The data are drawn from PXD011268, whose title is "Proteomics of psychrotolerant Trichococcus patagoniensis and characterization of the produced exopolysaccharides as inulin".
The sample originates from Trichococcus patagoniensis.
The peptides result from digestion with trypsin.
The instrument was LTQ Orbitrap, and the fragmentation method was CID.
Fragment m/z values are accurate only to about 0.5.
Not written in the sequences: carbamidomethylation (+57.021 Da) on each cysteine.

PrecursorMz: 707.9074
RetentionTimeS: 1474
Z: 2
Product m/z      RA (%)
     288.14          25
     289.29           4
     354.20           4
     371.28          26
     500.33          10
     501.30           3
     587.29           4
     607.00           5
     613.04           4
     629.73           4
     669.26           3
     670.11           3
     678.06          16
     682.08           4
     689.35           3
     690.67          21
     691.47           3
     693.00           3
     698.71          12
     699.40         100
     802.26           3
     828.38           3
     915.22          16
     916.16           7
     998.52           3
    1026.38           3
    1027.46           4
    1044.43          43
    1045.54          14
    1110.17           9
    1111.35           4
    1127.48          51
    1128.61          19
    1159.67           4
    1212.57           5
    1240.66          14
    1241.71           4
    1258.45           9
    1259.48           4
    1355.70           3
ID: RVDELSKGLELR (prob. 99%)
PTMs: none; Chemical formula: C60H107N19O20; Theoretical neutral mass: 1413.7940 Da; Share of listed intensity explained: 60%; Bond coverage: 9 of 11; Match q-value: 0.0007; Source protein: DEAD-box ATP-dependent RNA helicase CshA (cshA, A0A2T5IF61); Residues: 251-262; Species: Trichococcus patagoniensis; Residues the ladder does not order: S6-K7, G8-L9
Fragment ions:
288.14  y2
354.20  b3-NH3
371.28  b3
500.33  b4
501.30  b4 M+1
587.29  y5
629.73  y11++
698.71  p-H2O++
802.26  y7
828.38  b7
915.22  y8
916.16  y8 M+1
998.52  b9
1027.46  y9-NH3
1044.43  y9
1045.54  y9 M+1
1127.48  b10
1128.61  b10 M+1
1159.67  y10
1212.57  a11
1240.66  b11
1258.45  y11
1259.48  y11 M+1